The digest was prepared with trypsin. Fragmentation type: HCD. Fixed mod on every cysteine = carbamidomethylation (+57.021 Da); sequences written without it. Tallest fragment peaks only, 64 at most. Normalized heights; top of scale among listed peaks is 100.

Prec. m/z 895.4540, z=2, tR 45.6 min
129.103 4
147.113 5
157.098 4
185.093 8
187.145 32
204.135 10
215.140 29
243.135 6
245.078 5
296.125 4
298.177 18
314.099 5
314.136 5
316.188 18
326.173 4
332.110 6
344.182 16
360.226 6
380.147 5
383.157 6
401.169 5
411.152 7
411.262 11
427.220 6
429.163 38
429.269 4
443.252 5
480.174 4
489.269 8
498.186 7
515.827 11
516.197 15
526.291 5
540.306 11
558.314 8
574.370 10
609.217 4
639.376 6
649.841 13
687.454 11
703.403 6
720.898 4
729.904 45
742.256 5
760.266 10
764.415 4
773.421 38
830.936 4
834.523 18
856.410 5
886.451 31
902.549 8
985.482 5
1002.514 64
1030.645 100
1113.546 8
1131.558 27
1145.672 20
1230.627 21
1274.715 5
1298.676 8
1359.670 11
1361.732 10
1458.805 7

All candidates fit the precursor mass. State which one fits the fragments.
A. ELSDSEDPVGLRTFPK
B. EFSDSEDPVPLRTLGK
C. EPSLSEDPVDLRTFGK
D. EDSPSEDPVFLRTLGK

(D)

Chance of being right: 99%
Fragment ions:
* 129.103 = y_1-H2O
* 147.113 = y_1
* 157.098 = internal SP-CO
* 185.093 = internal SP
* 187.145 = internal TL-CO
* 204.135 = y_2
* 215.140 = internal TL
* 245.078 = b_2
* 296.125 = internal PSE-H2O
* 314.099 = b_3-H2O
* 314.136 = internal PSE
* 332.110 = b_3
* 401.169 = a_4
* 411.152 = b_4-H2O
* 429.163 = b_4
* 498.186 = b_5-H2O
* 515.827 = y_9²⁺
* 516.197 = b_5
* 574.370 = y_5
* 687.454 = y_6
* 720.898 = y_13-H2O²⁺
* 729.904 = y_13²⁺
* 742.256 = b_7-H2O
* 760.266 = b_7
* 764.415 = y_14-H2O²⁺
* 773.421 = y_14²⁺
* 830.936 = y_15²⁺
* 834.523 = y_7
* 886.451 = prec-H2O²⁺
* 1030.645 = y_9
* 1145.672 = y_10
* 1274.715 = y_11
* 1458.805 = y_13